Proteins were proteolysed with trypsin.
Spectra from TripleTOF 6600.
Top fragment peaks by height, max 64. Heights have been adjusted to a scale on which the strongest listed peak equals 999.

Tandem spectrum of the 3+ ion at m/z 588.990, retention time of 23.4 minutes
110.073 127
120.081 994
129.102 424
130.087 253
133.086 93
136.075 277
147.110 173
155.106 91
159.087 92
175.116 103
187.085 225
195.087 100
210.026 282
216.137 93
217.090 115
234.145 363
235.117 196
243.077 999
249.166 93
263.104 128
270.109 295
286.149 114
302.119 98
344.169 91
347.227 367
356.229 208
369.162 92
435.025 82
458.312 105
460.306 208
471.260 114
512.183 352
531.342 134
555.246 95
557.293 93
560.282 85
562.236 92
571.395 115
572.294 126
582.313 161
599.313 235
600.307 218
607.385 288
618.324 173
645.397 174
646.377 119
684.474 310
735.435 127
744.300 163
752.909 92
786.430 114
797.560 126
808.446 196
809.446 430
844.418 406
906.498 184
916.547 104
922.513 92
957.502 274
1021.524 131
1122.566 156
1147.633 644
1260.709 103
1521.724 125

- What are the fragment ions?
  147.110: y1 +K
347.227: y3 +TV
460.306: y4 +L
531.342: y5 +A
645.397: y6 +N
808.446: y7 +Y
1147.633: y10 +PEI
1260.709: y11 +L
809.446: y15^2
263.104: b2 +FD
618.324: b6
844.418: b8 +PE
957.502: b9 +I
129.102: y1-H2O
130.087: y1-NH3
302.119: b3-H2O
600.307: b6-H2O
356.229: internal GGKL
120.081: F immonium
136.075: Y immonium

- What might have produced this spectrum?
  #1 FDGGKLPEIYNALTVK (0.99)